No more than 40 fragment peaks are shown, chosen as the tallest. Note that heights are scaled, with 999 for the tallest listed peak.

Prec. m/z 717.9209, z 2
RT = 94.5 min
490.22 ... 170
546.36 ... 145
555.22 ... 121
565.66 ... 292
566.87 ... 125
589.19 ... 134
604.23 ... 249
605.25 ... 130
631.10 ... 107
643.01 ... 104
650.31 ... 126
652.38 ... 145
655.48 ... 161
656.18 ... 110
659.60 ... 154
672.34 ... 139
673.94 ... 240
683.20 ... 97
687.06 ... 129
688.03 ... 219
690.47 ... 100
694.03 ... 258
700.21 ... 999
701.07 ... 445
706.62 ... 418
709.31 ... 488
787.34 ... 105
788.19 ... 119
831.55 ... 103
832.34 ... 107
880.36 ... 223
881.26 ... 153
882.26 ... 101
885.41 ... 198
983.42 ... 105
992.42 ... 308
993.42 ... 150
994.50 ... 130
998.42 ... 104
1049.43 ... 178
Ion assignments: 490.22 = y4, 604.23 = y5, 880.36 = y7, 555.22 = b6, 831.55 = b8, 700.21 = b7-H2O or y6-NH3, 605.25 = y5 M+1, 881.26 = y7 M+1
Leading candidate: LGVTALYLNPVFK, fairly confident
Modified residues: none; Elemental formula: C70H111N15O17; Calculated mass: 1433.8282 Da; Precursor mass error: -0.7 ppm; Bond coverage: 3 of 12; Protein: Maltodextrin glucosidase (malZ, P21517); Protein's organism: Escherichia coli; Observed mass: 1433.827 Da; Order not fixed by the main ion series: L1-L6, Y7-L8, P10-K13

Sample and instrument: Sample origin: Escherichia coli. Experimental condition: method: C18 nanoLC, Orbitrap Fusion Lumos, positive mode, DDA CID. The protease used was trypsin. The method of fragmentation was CID. Fragment masses are of low resolution, good to about 0.5 m/z.